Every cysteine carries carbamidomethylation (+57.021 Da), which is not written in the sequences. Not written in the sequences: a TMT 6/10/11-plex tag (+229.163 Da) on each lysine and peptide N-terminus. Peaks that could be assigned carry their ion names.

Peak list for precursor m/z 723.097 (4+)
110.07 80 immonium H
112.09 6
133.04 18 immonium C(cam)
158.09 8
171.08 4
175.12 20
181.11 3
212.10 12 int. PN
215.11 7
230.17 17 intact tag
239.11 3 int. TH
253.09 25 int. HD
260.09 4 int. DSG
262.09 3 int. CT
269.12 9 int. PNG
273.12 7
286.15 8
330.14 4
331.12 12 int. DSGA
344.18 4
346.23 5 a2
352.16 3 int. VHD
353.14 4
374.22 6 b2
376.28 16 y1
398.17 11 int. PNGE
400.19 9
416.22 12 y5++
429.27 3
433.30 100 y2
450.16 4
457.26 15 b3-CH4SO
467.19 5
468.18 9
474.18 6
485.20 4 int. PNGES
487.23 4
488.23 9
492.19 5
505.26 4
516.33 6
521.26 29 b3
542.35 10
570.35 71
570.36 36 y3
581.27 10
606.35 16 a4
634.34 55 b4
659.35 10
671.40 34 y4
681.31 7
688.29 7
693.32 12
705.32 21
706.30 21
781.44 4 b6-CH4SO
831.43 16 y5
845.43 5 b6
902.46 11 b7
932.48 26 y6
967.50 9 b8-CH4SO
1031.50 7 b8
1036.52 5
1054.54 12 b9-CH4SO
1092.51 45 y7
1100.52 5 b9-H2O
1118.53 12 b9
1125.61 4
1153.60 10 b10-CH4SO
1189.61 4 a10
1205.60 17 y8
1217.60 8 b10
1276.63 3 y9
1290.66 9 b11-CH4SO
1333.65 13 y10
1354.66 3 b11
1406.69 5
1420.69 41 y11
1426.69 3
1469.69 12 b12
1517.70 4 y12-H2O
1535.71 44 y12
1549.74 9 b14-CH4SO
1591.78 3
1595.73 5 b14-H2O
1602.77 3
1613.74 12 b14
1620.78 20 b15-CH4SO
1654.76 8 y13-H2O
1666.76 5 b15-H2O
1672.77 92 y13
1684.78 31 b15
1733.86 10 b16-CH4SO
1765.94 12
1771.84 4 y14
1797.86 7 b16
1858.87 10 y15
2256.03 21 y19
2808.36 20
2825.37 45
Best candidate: GSM(ox)IPNGESVHDSGAICTCTHGK
Estimated confidence: 99%
Molecular formula: C112[13C]8H195N33[15N]2O41S3 | Theoretical neutral mass: 2888.3621 Da | Matched intensity: 73% | Bonds covered: 20 of 22 | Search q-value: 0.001 | Protein: Mucin-5AC (MUC5AC, P98088) | Precursor neutral mass: 2888.359 Da | Order not fixed by the main ion series: G1-S2, P5-N6

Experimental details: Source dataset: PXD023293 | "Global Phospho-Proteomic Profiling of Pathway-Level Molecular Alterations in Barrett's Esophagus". Source species: Homo sapiens. Conditions of this sample: material: esophageal biopsy; multiplexed: Barrett's esophagus, paired adjacent normal and non-Barrett's control biopsies. Enzyme: trypsin. Measured on Q Exactive HF-X. Charge deconvolution was applied to those fragments whose charge was readable.